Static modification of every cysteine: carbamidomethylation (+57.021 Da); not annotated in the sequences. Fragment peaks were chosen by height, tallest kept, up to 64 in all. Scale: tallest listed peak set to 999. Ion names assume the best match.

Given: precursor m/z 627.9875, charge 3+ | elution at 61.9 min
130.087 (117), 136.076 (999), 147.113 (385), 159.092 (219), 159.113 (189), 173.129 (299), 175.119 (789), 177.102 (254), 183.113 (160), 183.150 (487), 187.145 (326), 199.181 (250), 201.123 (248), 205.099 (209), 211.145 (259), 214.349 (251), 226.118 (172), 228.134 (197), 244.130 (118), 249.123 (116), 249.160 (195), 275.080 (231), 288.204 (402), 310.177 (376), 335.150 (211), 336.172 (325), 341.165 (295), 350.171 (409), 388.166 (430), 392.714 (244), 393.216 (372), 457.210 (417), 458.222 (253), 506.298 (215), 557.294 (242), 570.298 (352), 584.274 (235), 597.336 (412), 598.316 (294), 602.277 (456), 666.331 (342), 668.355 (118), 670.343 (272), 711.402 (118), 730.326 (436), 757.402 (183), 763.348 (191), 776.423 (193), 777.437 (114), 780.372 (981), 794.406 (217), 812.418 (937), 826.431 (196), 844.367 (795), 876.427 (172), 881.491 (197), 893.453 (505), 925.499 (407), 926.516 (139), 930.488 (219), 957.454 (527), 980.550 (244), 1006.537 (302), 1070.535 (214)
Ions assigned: y1-NH3 at 130.087, Imm-Y at 136.076, y1 at 147.113, b5-H2O++ at 249.123, y2 at 310.177, b7-H2O++ at 341.165, b7++ at 350.171, LNC internal at 388.166, y3-CH4SO at 393.216, y3 at 457.210, b4 at 458.222, y4-CH4SO at 506.298, y4 at 570.298, b6-H2O at 584.274, b6 at 602.277, y5-CH4SO at 666.331, y5 at 730.326, y6-CH4SO at 780.372, b8-H2O at 794.406, b8 at 812.418, y6 at 844.367, y7-CH4SO at 893.453, b9 at 925.499, y7 at 957.454, y8-CH4SO at 1006.537, y8 at 1070.535
Assignment: VDKDGSPILLNCLM(+15.99)YK - 0.99
Mods: oxidation on M14 | Calculated monoisotopic mass: 1880.9376 Da | Stretches of unproven order: V1-D4, G5-S6

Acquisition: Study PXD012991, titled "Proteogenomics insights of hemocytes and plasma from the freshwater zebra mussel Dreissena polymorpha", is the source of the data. Biological source: Dreissena polymorpha. Cleaved with trypsin. Data acquired on Q Exactive.